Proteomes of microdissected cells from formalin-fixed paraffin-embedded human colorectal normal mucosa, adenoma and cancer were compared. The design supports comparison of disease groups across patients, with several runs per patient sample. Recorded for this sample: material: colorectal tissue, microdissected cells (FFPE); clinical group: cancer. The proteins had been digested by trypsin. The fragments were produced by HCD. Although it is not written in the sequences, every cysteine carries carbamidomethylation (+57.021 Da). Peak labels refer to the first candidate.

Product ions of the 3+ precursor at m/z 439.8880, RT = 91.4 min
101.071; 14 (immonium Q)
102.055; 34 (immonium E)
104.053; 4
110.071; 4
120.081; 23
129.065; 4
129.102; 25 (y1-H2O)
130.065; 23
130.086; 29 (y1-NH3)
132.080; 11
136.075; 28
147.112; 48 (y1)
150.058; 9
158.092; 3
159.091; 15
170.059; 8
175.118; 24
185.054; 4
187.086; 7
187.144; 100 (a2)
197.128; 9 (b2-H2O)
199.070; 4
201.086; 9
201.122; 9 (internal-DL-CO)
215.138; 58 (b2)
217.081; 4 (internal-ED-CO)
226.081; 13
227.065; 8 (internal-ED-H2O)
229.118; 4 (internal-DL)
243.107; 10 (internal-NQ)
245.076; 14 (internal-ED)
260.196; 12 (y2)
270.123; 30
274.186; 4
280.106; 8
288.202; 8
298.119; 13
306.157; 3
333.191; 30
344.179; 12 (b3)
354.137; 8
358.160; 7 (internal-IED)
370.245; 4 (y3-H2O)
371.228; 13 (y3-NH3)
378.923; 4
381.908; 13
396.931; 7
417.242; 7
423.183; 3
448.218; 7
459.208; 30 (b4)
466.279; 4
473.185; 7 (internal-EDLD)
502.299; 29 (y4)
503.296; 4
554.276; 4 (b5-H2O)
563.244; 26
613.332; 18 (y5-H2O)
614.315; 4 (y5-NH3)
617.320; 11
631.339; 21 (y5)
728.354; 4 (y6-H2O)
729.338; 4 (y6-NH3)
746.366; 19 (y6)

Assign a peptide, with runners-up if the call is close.
TIEDLDENQLK
ID confidence: high

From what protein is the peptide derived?
Damage-control phosphatase ARMT1 (ARMT1, Q9H993), residues 168 to 178.